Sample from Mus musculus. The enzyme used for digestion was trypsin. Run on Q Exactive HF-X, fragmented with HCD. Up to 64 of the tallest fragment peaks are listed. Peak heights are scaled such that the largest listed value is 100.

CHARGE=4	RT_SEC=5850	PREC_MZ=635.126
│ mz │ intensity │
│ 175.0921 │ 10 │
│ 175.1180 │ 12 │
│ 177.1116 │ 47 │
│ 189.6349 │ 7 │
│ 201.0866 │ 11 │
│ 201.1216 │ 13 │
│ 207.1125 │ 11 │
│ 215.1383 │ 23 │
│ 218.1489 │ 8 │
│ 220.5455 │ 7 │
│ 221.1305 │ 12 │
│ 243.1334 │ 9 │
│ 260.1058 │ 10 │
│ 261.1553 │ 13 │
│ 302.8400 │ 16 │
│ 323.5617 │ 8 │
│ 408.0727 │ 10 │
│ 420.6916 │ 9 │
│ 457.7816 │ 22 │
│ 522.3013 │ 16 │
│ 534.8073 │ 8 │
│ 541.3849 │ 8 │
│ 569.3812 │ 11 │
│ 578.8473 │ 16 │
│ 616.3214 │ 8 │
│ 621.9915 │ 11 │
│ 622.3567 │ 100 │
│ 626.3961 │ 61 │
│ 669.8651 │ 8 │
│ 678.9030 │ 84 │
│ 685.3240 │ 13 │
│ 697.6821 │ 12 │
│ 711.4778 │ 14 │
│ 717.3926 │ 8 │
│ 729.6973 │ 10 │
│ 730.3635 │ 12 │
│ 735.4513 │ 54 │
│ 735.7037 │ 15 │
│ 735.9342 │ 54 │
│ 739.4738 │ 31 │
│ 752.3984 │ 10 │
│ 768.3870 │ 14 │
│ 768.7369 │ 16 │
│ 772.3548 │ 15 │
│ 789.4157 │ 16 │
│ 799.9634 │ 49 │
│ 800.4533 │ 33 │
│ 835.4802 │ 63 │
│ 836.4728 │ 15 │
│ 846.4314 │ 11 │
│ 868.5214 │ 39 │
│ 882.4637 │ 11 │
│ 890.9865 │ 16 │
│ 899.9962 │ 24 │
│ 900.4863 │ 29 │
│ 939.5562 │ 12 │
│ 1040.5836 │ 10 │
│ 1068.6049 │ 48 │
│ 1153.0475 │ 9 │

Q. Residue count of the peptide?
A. The peptide has 23 residues.

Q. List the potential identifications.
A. RVLSLGLEAEILSLEGAITQRLR 99%

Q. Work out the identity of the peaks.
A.
- y1, 175.1180
- EA internal, 201.0866
- LS internal, 201.1216
- IT internal, 215.1383
- LE internal, 243.1334
- y8²⁺, 457.7816
- y9²⁺, 522.3013
- b10²⁺, 534.8073
- a5, 541.3849
- b5, 569.3812
- y10²⁺, 578.8473
- y11²⁺, 622.3567
- b6, 626.3961
- y12²⁺, 678.9030
- y13²⁺, 735.4513
- b7, 739.4738
- y14²⁺, 799.9634
- y15²⁺, 835.4802
- b8, 868.5214
- y16-H2O²⁺, 890.9865
- y16²⁺, 899.9962
- b9, 939.5562
- b10, 1068.6049

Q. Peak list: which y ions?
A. y1, y8, y9, y10, y11, y12, y13, y14, y15 and y16.